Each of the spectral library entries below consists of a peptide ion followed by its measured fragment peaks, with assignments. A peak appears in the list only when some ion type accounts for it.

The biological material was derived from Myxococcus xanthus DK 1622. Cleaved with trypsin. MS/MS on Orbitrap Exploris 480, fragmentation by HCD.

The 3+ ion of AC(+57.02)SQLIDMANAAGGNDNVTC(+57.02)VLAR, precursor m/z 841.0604
```text
257.1251   9 internal ANA
329.1845   8 internal SQL
344.1207   7 internal NDN
359.2410   32 y(3)
376.1288   7 internal C(+57.02)SQ
429.1578   7 b(4)-H2O
432.1531   12 internal DMAN
447.1660   12 b(4)
458.3095   16 y(4)
489.2122   6 internal C(+57.02)SQL
532.2557   10 a(5)
560.2512   37 b(5)
618.3401   29 y(5)
673.3354   29 b(6)
719.3881   100 y(6)
788.3638   17 b(7)
818.4573   24 y(7)
919.4037   11 b(8)
932.4987   29 y(8)
990.4366   10 b(9)
1047.5295   20 y(9)
1104.4779   6 b(10)
1161.5703   17 y(10)
1175.5208   11 b(11)
1218.5902   23 y(11)
1258.5881   22 y(12)-NH3
1275.6130   84 y(12)
1329.6215   10 y(13)-NH3
1346.6489   36 y(13)
1417.6920   9 y(14)
```
Match confidence: 99%

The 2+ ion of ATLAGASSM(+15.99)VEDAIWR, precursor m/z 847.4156
```text
268.1657   100 b(3)-H2O
286.1759   28 b(3)
357.2148   16 b(4)
361.2008   43 y(2)
396.2248   20 b(5)-H2O
467.2604   27 b(6)-H2O
545.3190   34 y(4)
660.3440   21 y(5)
789.3915   35 y(6)
888.4619   38 y(7)
1035.4966   20 y(8)
1058.5282   16 y(9)-CH4SO
1122.5193   46 y(9)
1145.5636   27 y(10)-CH4SO
1146.5596   30 y(10)-CH4SO isotope
1209.5596   90 y(10)
1273.6145   33 y(12)-CH4SO
1280.5911   26 y(11)
1337.6210   75 y(12)
1408.6481   37 y(13)
```
Match confidence: 99%